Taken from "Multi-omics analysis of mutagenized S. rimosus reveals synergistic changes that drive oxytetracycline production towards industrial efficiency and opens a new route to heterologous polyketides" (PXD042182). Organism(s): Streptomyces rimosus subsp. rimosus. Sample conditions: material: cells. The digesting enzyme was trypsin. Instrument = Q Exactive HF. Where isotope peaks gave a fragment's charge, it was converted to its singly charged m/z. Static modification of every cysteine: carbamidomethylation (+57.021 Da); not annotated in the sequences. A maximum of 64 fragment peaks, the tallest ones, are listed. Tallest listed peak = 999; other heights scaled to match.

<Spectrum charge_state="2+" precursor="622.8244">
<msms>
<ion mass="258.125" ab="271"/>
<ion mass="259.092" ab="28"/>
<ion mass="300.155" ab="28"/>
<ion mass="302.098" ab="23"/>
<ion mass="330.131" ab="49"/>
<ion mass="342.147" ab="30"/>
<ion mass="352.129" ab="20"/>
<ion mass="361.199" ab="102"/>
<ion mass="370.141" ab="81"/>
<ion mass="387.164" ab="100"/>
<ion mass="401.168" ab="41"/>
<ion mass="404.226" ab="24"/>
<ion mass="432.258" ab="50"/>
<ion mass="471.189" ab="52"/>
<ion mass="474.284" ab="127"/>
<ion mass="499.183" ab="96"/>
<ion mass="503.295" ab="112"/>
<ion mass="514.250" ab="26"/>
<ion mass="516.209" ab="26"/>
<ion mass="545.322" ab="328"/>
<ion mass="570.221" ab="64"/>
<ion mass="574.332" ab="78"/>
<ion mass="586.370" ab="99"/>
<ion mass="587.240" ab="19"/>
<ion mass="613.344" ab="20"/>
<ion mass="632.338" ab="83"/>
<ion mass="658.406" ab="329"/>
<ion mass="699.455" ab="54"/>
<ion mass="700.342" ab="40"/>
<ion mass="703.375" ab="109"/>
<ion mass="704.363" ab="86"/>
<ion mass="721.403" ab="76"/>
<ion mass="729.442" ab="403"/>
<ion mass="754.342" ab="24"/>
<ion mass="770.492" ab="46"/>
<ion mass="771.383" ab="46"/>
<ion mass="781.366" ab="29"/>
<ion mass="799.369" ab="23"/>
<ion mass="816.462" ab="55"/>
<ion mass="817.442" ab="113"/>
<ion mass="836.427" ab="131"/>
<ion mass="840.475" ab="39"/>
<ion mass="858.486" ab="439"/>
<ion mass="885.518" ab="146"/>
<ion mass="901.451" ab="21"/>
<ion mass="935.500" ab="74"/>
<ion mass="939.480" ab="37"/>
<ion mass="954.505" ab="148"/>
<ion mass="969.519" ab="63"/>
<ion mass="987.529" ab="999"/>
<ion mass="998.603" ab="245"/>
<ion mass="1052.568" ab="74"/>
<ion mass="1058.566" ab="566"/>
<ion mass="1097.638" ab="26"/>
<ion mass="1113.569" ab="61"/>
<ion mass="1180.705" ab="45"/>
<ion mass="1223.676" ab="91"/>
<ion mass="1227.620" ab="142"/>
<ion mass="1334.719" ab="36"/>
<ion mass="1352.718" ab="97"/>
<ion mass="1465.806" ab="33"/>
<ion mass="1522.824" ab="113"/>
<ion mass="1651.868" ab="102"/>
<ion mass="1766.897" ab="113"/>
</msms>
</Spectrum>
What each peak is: 361.199 y2 | 474.284 y3 | 545.322 y4 | 658.406 y5 | 729.442 y6 | 858.486 y7 | 987.529 y8 | 1058.566 y9 | 258.125 b2 | 387.164 b3 | 516.209 b4 | 840.475 y7-H2O | 969.519 y8-H2O | 259.092 int(EE) | 330.131 int(AEE) | 401.168 int(AEEA)
Match: WAEEALALWR (confident, 99%)
Modifications: none
Calculated mass: 1243.6350 Da
Explained intensity: 54%
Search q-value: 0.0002
From protein: OtcR (otcR, A0A0C5CMX1)
Position in protein: 129-138
Organism: Streptomyces rimosus